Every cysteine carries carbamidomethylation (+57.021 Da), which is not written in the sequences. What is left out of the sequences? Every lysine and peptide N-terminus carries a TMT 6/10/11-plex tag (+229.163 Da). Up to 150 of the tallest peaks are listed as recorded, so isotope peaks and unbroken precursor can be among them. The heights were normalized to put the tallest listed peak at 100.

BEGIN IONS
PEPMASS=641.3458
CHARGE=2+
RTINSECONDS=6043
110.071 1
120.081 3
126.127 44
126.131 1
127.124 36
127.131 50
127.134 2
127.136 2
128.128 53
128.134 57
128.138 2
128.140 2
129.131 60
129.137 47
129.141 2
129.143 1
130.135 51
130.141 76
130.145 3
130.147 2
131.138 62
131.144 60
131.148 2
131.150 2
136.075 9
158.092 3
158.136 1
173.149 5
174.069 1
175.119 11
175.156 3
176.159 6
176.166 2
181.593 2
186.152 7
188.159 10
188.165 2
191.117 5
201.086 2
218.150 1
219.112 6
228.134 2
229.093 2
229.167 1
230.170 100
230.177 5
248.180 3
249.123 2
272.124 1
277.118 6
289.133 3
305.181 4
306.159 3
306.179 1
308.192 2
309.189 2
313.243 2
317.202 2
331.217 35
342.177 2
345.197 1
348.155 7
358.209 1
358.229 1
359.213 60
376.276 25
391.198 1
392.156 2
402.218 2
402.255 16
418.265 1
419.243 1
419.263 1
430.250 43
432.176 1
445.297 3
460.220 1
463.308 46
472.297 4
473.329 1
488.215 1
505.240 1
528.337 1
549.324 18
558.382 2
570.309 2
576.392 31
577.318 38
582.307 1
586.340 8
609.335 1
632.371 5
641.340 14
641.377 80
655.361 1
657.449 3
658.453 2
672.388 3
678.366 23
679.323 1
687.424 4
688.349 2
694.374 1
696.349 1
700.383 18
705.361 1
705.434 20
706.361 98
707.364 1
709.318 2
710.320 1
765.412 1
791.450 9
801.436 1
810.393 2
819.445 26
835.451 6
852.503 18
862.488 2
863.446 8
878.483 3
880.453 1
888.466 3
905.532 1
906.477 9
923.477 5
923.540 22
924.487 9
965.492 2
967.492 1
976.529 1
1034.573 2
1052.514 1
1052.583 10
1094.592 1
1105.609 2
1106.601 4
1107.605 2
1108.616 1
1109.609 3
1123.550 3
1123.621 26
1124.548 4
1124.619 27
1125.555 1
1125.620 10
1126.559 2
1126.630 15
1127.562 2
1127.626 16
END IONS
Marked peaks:
mz,ion
126.127,reporter ion
126.131,reporter ion
127.124,reporter ion
127.131,reporter ion
127.134,reporter ion
127.136,reporter ion
128.128,reporter ion
128.134,reporter ion
128.138,reporter ion
128.140,reporter ion
129.131,reporter ion
129.137,reporter ion
129.141,reporter ion
129.143,reporter ion
130.135,reporter ion
130.141,reporter ion
130.145,reporter ion
130.147,reporter ion
131.138,reporter ion
131.144,reporter ion
131.148,reporter ion
131.150,reporter ion
136.075,immonium Y
158.092,y1-17
175.119,y1
230.170,intact tag
289.133,y2-17
306.159,y2
331.217,a1
359.213,b1
402.218,y3-17
419.243,y3
472.297,b2
582.307,y4
586.340,b3
641.340,p^2+
672.388,a4
679.323,y5-17
696.349,y5
700.383,b4
810.393,y6
835.451,a5
863.446,b5
923.477,y7
976.529,b6
Suggested sequence: ELNNYIMR - confident, 99%
Molecular formula: C53[13C]4H93N14[15N]O16S
Protein: Nucleolar protein 58 (NOP58, A0A0B8RSI3)
Neutral mass: 1280.677 Da
Order not shown by the fragments: none
Further peaks fit a co-eluting peptide: EAFEISK [z=2] - y1 376.276, b2 430.250, y2 463.308, y3 576.392, b3 577.318, y4 705.434, b4 706.361, b5 819.445, y5 852.503, b6 906.477, y6 923.540

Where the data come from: This one is from Sus scrofa domesticus. Experimental condition: material: lung tissue; tmt mix: control and hydrogen sulfide inhalation lung samples; fraction: fraction 4. Digestion enzyme: trypsin. Spectra were recorded on Orbitrap Fusion Lumos using HCD fragmentation.